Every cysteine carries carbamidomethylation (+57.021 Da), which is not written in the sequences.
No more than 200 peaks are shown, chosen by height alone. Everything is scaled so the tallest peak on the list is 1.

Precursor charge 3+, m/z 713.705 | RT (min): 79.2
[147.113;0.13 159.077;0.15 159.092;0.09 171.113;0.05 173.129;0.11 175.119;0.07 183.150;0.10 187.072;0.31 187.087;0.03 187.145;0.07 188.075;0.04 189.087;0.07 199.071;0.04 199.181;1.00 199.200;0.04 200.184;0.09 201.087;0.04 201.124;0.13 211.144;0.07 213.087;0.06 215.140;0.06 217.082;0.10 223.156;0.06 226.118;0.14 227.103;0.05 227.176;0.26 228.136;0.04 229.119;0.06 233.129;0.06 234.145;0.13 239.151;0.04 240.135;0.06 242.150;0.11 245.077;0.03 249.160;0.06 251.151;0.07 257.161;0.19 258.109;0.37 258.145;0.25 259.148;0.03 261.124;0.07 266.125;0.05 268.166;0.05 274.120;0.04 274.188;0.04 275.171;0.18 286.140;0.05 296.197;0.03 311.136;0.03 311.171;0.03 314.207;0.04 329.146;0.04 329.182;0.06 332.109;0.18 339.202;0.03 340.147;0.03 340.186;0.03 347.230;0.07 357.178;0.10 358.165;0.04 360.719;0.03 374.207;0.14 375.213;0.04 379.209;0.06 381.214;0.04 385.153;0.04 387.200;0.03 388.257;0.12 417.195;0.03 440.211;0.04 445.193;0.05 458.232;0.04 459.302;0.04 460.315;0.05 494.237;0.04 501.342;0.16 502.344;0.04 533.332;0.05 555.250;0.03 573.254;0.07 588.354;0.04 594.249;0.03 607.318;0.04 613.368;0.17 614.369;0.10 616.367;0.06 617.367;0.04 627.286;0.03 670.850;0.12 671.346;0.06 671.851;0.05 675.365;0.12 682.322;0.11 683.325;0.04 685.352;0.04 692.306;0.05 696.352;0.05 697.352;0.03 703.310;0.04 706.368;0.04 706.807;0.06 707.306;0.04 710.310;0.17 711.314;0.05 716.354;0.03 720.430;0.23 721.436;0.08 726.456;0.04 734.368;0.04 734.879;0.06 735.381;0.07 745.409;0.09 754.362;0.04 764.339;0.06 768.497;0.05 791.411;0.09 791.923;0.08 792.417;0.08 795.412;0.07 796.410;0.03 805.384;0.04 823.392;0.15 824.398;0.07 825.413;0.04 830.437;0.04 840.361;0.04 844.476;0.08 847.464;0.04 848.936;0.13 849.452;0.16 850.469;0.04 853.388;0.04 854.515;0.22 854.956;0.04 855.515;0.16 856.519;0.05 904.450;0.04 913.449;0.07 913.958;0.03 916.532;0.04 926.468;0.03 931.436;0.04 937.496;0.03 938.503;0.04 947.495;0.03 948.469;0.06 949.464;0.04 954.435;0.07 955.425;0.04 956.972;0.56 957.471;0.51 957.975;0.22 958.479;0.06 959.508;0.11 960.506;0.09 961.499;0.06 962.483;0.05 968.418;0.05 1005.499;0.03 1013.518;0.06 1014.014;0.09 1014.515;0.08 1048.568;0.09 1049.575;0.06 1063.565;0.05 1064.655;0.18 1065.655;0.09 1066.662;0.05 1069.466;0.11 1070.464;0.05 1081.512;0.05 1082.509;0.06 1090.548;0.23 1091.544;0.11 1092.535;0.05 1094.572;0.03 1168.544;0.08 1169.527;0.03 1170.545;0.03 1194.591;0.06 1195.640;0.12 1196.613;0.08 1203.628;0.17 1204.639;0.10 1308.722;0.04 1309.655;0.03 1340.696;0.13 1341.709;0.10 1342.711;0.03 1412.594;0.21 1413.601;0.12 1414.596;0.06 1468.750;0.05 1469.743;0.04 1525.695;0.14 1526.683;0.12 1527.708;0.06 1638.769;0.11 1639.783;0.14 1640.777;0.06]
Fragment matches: 147.113 y1, 275.171 y2, 388.257 y3, 501.342 y4, 616.367 y5, 745.409 y6, 844.476 y7, 959.508 y8, 1090.548 y9, 1203.628 y10, 1340.696 y11, 670.850 y11++, 706.368 y12++, 1468.750 y13, 734.879 y13++, 791.411 y14++, 848.936 y15++, 913.449 y16++, 956.972 y17++, 1013.518 y18++, 227.176 b2, 314.207 b3, 1638.769 b15, 257.161 y2-H2O, 258.145 y2-NH3, 904.450 y16-H2O++, 948.469 y17-NH3++, 296.197 b3-H2O, 199.181 a2, 242.150 int LGA, 266.125 int GAH, 286.140 int DLG, 332.109 int SED, 357.178 int DLGA, 358.165 int EDL, 379.209 int LGAH, 445.193 int LSED, 200.184 a2 13C, 259.148 y2-NH3 13C, 502.344 y4 13C, 617.367 y5 13C, 671.346 y11++ 13C, 671.851 y11++ 13C2, 735.381 y13++ 13C, 913.958 y16++ 13C, 957.471 y17++ 13C, 957.975 y17++ 13C2, 958.479 y17++ 13C3, 960.506 y8 13C, 1014.014 y18++ 13C, 1014.515 y18++ 13C2, 1091.544 y9 13C, 1204.639 y10 13C, 1341.709 y11 13C, 1342.711 y11 13C2, 1469.743 y13 13C, 1639.783 b15 13C, 1640.777 b15 13C2
Matches:
- LLSEDLGAHLMDVEDLLQK	firm
Modifications: none
Molecular formula: C93H155N23O32S
Calculated mass: 2138.0929 Da
Cleavages seen: 18 of 18
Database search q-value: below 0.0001

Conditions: Digested with trypsin. Tandem mass spectra were obtained by HCD.